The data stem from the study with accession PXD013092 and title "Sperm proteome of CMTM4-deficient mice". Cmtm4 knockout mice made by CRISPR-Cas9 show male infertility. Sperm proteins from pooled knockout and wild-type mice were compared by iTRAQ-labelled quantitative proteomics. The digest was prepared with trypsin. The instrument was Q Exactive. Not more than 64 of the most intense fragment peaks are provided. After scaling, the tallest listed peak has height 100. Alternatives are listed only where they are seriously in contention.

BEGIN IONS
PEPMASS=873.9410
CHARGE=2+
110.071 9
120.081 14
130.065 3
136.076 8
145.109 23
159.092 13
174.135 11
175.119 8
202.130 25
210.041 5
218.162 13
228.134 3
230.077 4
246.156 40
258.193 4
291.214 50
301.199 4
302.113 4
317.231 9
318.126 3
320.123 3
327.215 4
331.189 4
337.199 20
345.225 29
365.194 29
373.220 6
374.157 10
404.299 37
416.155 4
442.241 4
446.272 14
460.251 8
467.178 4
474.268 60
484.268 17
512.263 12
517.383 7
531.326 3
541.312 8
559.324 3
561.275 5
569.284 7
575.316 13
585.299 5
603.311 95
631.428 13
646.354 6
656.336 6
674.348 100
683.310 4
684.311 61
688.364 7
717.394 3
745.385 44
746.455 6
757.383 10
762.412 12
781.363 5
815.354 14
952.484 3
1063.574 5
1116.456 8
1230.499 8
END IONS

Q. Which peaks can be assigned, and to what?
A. y1 at 291.214, y2 at 404.299, y3 at 517.383, y4 at 631.428, y5 at 746.455, y7 at 1063.574, b1 at 202.130, b2 at 365.194, b3 at 512.263, b4 at 569.284, b5 at 684.311, b6 at 815.354, b8 at 1116.456, b9 at 1230.499, a1 at 174.135, a2 at 337.199, a3 at 484.268, FGD internal at 320.123, WDN internal at 416.155, immonium F at 120.081, immonium Y at 136.076, immonium W at 159.092, cleaved tag at 145.109

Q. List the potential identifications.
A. (itraq4)-GYFGDMWDNILK(itraq4)
Conf.: very high, 99%
Could also be: n/a

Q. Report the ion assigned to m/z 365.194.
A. The ion b2 accounts for m/z 365.194: the first 2 residues (GY), charge 1+.

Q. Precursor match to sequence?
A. From the calculated m/z, 873.9418, an error of -0.9 ppm follows.

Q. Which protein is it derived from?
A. Fatty-acid amide hydrolase 1 (Faah, O08914), residues 525 to 536.